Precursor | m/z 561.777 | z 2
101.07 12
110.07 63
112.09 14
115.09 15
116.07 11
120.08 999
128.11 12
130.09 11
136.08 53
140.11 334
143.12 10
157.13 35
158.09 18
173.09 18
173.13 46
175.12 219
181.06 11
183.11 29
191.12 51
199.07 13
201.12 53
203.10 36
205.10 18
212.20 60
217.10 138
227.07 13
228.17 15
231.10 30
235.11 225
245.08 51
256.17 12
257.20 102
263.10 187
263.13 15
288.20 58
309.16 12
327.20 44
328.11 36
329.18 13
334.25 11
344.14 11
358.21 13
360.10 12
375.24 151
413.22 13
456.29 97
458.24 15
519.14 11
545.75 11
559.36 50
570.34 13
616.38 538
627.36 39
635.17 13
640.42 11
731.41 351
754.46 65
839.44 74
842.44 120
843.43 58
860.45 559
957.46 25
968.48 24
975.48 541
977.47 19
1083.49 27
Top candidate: FDEDGK(prop)SIR
Assignment confidence: 90%
Mods: propionylation on K6; Molecular formula: C48H75N13O18; Calculated mass: 1121.5353 Da; Cleavages seen: 8 of 8; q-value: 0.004; From protein: Increased sodium tolerance protein 2 (IST2, P38250); Protein positions: 751-759; Protein's organism: Saccharomyces cerevisiae; Precursor neutral mass: 1121.539 Da; Stretches of unproven order: none
Annotated peaks: [(112.09, "imm R-NH3"), (120.08, "imm F"), (158.09, "y1-NH3"), (173.13, "internal SI-CO"), (175.12, "y1"), (183.11, "internal SI-H2O"), (201.12, "internal SI"), (227.07, "internal DE-H2O"), (235.11, "a2"), (245.08, "internal DE"), (263.10, "b2"), (288.20, "y2"), (329.18, "internal GK(prop)S"), (358.21, "y3-NH3"), (360.10, "internal DED"), (375.24, "y3"), (559.36, "y4"), (616.38, "y5"), (731.41, "y6"), (842.44, "y7-H2O"), (860.45, "y7"), (957.46, "y8-H2O"), (975.48, "y8")]

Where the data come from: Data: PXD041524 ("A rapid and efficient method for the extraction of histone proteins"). Source species: Saccharomyces cerevisiae. Digestion was done with trypsin. Note that the instrument was Q Exactive HF.